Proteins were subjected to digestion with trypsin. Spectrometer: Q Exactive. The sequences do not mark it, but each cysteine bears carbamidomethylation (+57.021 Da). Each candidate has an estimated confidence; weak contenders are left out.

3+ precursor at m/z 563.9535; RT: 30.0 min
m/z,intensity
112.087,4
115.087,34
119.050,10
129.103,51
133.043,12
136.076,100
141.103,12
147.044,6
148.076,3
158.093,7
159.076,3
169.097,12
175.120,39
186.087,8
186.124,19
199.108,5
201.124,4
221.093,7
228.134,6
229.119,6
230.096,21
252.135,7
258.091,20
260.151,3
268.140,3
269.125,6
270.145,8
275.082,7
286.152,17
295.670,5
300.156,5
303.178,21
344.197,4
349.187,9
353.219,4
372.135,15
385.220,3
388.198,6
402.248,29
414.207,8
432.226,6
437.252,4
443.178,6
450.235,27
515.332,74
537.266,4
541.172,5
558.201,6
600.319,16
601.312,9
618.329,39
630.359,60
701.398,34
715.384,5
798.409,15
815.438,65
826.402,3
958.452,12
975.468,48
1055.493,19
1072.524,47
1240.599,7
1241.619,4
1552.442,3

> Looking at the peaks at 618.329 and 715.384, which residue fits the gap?
Here the gap is 97.055, a match for proline (P) with its residue mass of 97.053.

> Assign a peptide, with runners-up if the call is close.
YGKTPAPCNADLVQR
Confidence: 0.99

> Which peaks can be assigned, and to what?
  136.08 immonium Y
  515.33 y4
  815.44 y7
  630.36 y5
  975.47 y8
  1072.52 y9
  618.33 b6
  175.12 y1
  701.40 y6
  402.25 y3
  450.24 b4
  303.18 y2
  230.10 internal PC-28
  258.09 internal PC
  1055.49 y9-17
  186.12 internal GK
  286.15 y2-17
  600.32 b6-18
  798.41 y7-17
  372.14 internal PCN
  958.45 y8-17
  169.10 internal PA
  141.10 internal PA-28
  133.04 immonium C(cam)
  349.19 b3
  270.15 internal TPA
  186.09 internal NA
  221.09 b2
  158.09 y1-17
  1240.60 y11
  275.08 internal CN
  252.14 internal TPA-18
  432.23 b4-18
  229.12 internal DL
  228.13 internal VQ
  558.20 internal PCNAD
  300.16 internal ADL
  715.38 b7
  199.11 internal TP
  201.12 internal DL-28
  112.09 immonium R-17
  385.22 y3-17

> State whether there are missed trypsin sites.
1 missed, following K3.